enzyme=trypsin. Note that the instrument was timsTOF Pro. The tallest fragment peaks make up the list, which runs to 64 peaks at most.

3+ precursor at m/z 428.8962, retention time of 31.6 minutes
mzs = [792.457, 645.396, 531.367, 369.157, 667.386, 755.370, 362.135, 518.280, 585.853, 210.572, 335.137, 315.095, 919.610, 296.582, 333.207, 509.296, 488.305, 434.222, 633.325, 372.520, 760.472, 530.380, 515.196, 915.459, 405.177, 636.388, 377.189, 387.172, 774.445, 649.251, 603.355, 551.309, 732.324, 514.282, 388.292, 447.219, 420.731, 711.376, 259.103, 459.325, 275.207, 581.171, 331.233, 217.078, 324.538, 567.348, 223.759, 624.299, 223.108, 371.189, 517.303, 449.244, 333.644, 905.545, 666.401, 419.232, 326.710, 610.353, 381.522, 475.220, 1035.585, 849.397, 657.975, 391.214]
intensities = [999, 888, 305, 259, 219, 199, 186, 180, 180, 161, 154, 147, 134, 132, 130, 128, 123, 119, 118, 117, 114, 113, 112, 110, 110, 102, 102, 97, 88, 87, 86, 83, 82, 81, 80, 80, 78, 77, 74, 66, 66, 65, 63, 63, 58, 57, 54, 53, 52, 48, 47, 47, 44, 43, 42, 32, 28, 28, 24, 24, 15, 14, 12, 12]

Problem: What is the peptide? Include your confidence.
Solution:
1) YSEIFDAALKK | firm, 99%

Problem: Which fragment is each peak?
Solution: 275.21 is y2, 388.29 is y3, 459.33 is y4, 645.40 is y6, 792.46 is y7, 905.55 is y8, 774.45 is y7-H2O, 362.14 is b3-H2O, 475.22 is b4-H2O, 223.11 is a2, 371.19 is internal-DAAL, 405.18 is internal-FDAA

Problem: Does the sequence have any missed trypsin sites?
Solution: 1 missed: after K10.